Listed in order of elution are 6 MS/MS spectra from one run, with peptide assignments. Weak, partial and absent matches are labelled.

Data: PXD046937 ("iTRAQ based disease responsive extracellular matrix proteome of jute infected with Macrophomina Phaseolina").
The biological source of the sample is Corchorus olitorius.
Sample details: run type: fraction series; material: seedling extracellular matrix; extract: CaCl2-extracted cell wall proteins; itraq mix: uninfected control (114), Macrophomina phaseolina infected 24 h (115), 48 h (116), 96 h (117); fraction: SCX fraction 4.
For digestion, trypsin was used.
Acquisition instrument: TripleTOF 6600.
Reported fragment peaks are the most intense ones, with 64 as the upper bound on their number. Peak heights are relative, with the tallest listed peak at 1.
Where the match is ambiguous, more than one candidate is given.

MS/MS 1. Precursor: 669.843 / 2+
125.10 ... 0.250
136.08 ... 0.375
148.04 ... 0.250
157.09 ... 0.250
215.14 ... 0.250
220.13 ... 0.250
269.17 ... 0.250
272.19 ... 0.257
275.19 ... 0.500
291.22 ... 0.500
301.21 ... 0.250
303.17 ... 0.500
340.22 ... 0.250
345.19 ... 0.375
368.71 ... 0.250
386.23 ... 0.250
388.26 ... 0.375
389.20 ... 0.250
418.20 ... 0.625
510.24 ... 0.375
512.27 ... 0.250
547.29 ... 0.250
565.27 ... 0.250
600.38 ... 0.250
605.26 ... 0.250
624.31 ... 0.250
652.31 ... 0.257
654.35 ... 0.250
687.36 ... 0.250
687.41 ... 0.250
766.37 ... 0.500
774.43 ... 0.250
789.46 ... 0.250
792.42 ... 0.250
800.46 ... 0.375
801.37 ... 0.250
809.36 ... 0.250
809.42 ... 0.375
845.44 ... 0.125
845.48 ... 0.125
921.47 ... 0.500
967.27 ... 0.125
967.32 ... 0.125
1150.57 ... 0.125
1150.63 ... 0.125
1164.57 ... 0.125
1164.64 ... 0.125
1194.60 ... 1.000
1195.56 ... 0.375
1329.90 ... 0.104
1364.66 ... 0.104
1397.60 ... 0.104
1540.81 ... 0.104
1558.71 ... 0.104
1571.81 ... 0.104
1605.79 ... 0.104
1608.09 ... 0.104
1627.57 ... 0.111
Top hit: [iTRAQ4plex]-GTDFSNAVLDR - more likely than not
Precursor neutral mass: 1337.671 Da
Explained peaks:
125.10 ... 0.250 "?"
136.08 ... 0.375 "?"
148.04 ... 0.250 "?"
157.09 ... 0.250 "?"
215.14 ... 0.250 "?"
220.13 ... 0.250 "?"
269.17 ... 0.250 "?"
272.19 ... 0.257 "?"
275.19 ... 0.500 "a2"
291.22 ... 0.500 "?"
301.21 ... 0.250 "?"
303.17 ... 0.500 "b2"
340.22 ... 0.250 "?"
345.19 ... 0.375 "?"
368.71 ... 0.250 "?"
386.23 ... 0.250 "?"
388.26 ... 0.375 "?"
389.20 ... 0.250 "?"
418.20 ... 0.625 "b3"
510.24 ... 0.375 "y9-NH3++"
512.27 ... 0.250 "?"
547.29 ... 0.250 "?"
565.27 ... 0.250 "b4"
600.38 ... 0.250 "?"
605.26 ... 0.250 "?"
624.31 ... 0.250 "a5"
652.31 ... 0.257 "b5"
654.35 ... 0.250 "?"
687.36 ... 0.250 "?"
687.41 ... 0.250 "?"
766.37 ... 0.500 "?"
774.43 ... 0.250 "?"
789.46 ... 0.250 "?"
792.42 ... 0.250 "?"
800.46 ... 0.375 "?"
801.37 ... 0.250 "?"
809.36 ... 0.250 "?"
809.42 ... 0.375 "?"
845.44 ... 0.125 "?"
845.48 ... 0.125 "?"
921.47 ... 0.500 "y8"
967.27 ... 0.125 "?"
967.32 ... 0.125 "?"
1150.57 ... 0.125 "?"
1150.63 ... 0.125 "?"
1164.57 ... 0.125 "b10"
1164.64 ... 0.125 "?"
1194.60 ... 1.000 "?"
1195.56 ... 0.375 "?"
1329.90 ... 0.104 "?"
1364.66 ... 0.104 "?"
1397.60 ... 0.104 "?"
1540.81 ... 0.104 "?"
1558.71 ... 0.104 "?"
1571.81 ... 0.104 "?"
1605.79 ... 0.104 "?"
1608.09 ... 0.104 "?"
1627.57 ... 0.111 "?"

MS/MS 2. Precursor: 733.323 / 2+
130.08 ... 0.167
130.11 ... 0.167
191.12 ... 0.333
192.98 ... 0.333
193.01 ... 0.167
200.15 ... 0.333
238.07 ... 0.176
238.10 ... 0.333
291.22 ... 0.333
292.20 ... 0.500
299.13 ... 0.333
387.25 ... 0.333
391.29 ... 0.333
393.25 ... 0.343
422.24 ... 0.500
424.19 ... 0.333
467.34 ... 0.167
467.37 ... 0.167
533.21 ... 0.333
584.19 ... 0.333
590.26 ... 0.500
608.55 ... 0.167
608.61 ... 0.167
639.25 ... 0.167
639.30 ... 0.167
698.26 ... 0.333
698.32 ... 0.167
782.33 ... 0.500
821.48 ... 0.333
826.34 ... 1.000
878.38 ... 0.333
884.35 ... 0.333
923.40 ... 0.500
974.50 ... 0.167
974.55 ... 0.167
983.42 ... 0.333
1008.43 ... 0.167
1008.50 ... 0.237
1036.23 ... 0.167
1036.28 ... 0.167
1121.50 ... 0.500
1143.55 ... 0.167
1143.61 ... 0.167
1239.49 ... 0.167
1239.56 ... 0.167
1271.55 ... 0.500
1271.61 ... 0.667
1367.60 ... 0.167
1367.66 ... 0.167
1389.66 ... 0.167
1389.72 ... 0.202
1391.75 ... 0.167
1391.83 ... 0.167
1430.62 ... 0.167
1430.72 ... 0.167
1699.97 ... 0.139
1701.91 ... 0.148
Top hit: no peptide assigned
Precursor neutral mass: 1464.631 Da

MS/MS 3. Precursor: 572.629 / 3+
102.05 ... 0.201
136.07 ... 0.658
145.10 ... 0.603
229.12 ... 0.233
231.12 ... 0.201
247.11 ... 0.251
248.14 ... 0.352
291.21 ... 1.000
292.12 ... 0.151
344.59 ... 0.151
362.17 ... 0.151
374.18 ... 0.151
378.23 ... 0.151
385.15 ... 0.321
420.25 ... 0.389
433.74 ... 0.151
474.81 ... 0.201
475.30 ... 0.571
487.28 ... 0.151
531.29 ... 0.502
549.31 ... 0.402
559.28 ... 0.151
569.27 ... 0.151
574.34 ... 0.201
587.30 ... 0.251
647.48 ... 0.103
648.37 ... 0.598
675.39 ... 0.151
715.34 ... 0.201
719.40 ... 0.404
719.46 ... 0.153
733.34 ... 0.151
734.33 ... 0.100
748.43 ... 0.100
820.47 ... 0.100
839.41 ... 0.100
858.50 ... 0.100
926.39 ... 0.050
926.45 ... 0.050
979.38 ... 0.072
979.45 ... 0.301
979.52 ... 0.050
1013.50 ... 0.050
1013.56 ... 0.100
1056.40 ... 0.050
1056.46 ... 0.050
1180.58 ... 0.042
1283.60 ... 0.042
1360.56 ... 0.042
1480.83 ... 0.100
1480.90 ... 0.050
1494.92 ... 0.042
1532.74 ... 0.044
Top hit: no reliable match
Precursor neutral mass: 1714.865 Da

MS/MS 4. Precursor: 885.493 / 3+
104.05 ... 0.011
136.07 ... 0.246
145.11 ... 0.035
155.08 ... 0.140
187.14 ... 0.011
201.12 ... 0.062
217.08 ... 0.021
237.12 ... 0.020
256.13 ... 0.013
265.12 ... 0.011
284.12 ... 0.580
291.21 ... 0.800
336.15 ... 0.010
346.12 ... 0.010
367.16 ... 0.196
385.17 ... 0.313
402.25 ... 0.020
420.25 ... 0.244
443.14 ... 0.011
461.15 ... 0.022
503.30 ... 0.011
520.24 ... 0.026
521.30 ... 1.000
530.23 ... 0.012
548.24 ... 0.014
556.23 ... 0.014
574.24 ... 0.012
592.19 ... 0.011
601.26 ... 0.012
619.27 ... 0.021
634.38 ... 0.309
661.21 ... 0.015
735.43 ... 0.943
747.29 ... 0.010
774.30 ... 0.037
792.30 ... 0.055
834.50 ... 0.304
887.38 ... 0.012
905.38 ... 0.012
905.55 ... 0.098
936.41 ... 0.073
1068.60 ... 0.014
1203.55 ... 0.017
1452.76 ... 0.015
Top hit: not identified
Precursor neutral mass: 2653.457 Da

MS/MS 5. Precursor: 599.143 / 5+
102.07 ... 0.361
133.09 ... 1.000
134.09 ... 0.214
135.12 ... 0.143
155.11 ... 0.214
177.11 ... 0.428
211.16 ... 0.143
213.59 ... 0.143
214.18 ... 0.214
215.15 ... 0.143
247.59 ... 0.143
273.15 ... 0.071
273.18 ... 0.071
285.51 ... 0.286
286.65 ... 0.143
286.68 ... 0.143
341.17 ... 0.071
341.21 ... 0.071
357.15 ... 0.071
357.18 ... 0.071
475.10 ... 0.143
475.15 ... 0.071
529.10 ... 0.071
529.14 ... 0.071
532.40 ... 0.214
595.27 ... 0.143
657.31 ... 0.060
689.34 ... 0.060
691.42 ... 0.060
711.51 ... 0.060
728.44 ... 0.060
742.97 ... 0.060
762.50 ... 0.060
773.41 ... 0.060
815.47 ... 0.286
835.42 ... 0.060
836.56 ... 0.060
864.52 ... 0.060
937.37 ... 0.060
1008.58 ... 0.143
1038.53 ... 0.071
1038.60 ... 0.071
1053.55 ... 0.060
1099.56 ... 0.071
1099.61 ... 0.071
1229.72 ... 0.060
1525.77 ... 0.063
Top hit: no confident match
Precursor neutral mass: 2990.679 Da

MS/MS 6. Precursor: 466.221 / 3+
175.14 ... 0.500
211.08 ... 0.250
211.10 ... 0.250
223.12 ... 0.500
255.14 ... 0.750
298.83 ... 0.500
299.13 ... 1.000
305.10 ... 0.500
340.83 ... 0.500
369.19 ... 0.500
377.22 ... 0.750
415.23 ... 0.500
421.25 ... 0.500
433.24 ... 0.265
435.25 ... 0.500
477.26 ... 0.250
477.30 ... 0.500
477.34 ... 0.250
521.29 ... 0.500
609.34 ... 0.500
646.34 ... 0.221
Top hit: unidentified
Precursor neutral mass: 1395.641 Da